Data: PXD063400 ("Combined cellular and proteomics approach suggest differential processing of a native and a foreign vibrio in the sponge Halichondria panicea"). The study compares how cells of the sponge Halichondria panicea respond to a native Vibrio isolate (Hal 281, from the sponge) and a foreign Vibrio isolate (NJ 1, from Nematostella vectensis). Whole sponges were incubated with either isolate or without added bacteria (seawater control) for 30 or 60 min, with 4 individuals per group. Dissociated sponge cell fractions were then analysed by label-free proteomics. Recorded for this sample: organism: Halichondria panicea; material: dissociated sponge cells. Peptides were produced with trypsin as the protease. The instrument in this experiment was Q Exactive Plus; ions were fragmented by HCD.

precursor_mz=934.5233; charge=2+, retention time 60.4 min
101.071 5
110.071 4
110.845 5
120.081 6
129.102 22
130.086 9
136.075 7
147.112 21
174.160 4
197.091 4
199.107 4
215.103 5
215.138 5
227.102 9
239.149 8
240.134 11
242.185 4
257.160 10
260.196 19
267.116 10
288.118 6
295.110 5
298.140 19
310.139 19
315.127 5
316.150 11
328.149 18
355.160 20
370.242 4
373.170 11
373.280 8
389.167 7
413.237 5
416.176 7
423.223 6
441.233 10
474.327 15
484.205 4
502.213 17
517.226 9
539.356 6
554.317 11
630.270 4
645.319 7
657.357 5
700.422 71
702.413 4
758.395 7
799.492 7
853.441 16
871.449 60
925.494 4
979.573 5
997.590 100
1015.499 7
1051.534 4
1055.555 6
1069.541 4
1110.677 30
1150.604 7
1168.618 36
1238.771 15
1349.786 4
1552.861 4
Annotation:
101.071 imm Q
129.102 y1-H2O
130.086 y1-NH3
147.112 y1
197.091 b2-H2O
199.107 int PT
215.103 b2
215.138 int TL
227.102 int PE
242.185 y2-H2O
257.160 int QK
260.196 y2
288.118 int TGE
298.140 b3-H2O
310.139 int PET-H2O
315.127 int GEQ
316.150 b3
328.149 int PET
355.160 b4-H2O
370.242 int QKL
373.170 b4
373.280 y3
389.167 int TTGE
416.176 int TGEQ
441.233 int PETL
474.327 y4
484.205 b5-H2O
502.213 b5
554.317 int PETLL
630.270 b6
700.422 y6
799.492 y7
853.441 b8-H2O
871.449 b8
979.573 y9-H2O
997.590 y9
1051.534 b10-H2O
1069.541 b10
1110.677 y10
1150.604 b11-H2O
1168.618 b11
1238.771 y11
Likeliest peptide: (+42.01)-ATTGEQKLPTVPETLLK, probability 99%
PTMs: acetylation on the N-terminus | Molecular formula: C83H142N20O28 | Share of listed intensity explained: 83% | Cleavages seen: 13 of 16 | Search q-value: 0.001 | Observed mass: 1867.032 Da | Stretches of unproven order: A1-T2, P9-T10, P12-E13